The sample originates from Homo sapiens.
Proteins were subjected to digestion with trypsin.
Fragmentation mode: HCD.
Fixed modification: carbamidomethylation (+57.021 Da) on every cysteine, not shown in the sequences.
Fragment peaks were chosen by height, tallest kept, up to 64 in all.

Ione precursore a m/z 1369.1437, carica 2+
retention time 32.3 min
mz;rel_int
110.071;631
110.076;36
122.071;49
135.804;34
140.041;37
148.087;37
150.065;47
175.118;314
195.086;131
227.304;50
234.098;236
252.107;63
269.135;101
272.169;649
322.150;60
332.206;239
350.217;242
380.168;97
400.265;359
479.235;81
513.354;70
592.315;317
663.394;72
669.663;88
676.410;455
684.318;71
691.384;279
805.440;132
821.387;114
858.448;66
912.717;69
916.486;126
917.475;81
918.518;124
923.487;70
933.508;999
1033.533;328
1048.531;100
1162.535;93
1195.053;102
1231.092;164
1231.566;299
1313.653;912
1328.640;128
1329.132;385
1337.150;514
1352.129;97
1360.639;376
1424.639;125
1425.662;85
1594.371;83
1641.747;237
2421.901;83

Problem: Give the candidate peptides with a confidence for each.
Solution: LVHGGQVNLDM[Oxidation]EDHQDQEYIKPR
Estimated probability: 99%

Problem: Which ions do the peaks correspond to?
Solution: y1+ (175.118) | y2+ (272.169) | y3+ (400.265) | y4+ (513.354) | y5+ (676.410) | y7+ (933.508) | y8+ (1048.531) | y10+ (1313.653) | b3+ (350.217) | b6+ (592.315) | b7+ (691.384) | b9+ (918.518) | b10+ (1033.533) | b13+ (1424.639) | y7-NH3+ (916.486) | b3-H2O+ (332.206) | a7+ (663.394) | p-CH4SO++ (1337.150) | p-NH3++ (1360.639) | int(HG) (195.086) | int(HGG) (252.107) | int(HGGQ) (380.168) | Imm-H (110.071)